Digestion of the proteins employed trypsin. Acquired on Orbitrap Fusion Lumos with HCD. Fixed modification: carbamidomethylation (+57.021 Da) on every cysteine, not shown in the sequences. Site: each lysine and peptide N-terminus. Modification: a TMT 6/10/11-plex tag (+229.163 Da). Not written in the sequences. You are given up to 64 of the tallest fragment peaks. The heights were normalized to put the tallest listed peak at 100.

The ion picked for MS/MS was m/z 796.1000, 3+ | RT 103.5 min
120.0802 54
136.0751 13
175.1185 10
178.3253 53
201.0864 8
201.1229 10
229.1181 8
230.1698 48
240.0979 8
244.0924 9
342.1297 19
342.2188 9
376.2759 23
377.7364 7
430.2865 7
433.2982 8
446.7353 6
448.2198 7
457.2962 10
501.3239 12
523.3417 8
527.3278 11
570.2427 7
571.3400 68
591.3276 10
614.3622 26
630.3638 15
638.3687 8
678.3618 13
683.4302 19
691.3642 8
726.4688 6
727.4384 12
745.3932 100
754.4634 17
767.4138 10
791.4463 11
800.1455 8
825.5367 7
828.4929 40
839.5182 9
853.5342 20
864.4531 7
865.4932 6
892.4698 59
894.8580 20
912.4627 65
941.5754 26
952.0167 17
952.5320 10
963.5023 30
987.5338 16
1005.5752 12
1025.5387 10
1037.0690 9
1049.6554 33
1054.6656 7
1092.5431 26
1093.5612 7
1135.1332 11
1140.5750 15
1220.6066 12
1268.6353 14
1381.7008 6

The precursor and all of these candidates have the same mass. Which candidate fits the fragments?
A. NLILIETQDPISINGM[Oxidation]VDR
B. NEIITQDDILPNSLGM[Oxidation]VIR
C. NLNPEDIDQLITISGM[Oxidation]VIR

C. In terms of matched b and y ions, the counts are 2 for A, 3 for B and 12 for C.

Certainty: confident, 99%
Ion assignments: y1 = 175.1185, y5 = 591.3276, y6 = 678.3618, y7 = 791.4463, y9 = 1005.5752, b2 = 457.2962, b3 = 571.3400, b6 = 912.4627, b7 = 1025.5387, b8 = 1140.5750, b9 = 1268.6353, b10 = 1381.7008, y5-CH4SO = 527.3278, y6-CH4SO = 614.3622, y8-CH4SO = 828.4929, y9-CH4SO = 941.5754, y10-CH4SO = 1054.6656, internal-PED = 342.1297, internal-PEDID = 570.2427, intact tag = 230.1698